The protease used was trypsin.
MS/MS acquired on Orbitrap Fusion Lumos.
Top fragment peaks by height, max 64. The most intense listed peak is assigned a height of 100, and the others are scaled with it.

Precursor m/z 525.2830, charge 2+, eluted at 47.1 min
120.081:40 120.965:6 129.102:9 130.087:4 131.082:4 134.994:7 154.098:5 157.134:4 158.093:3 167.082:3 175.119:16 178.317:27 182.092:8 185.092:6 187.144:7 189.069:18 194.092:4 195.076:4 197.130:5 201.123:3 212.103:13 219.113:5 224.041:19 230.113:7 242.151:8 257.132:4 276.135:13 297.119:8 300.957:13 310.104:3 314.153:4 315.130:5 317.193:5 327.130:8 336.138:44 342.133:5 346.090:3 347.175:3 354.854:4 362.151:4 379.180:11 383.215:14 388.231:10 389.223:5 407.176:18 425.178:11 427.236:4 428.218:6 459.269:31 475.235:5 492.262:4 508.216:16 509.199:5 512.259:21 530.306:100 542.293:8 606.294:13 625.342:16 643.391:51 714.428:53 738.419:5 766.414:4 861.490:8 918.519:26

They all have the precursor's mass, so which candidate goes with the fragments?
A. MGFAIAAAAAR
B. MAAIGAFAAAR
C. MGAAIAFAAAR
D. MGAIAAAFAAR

Best fit: A
The number of matched b and y ions is 12 for A, 4 for B, 6 for C and 5 for D.

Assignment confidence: 99%
Annotated peaks:
| m/z | ion |
|---|---|
| 120.08 | immonium F |
| 158.09 | y(1)-17 |
| 175.12 | y(1) |
| 189.07 | b(2) |
| 219.11 | int. FA |
| 276.14 | int. GFA |
| 317.19 | y(3) |
| 336.14 | b(3) |
| 379.18 | a(4) |
| 388.23 | y(4) |
| 407.18 | b(4) |
| 459.27 | y(5) |
| 530.31 | y(6) |
| 643.39 | y(7) |
| 714.43 | y(8) |
| 861.49 | y(9) |
| 918.52 | y(10) |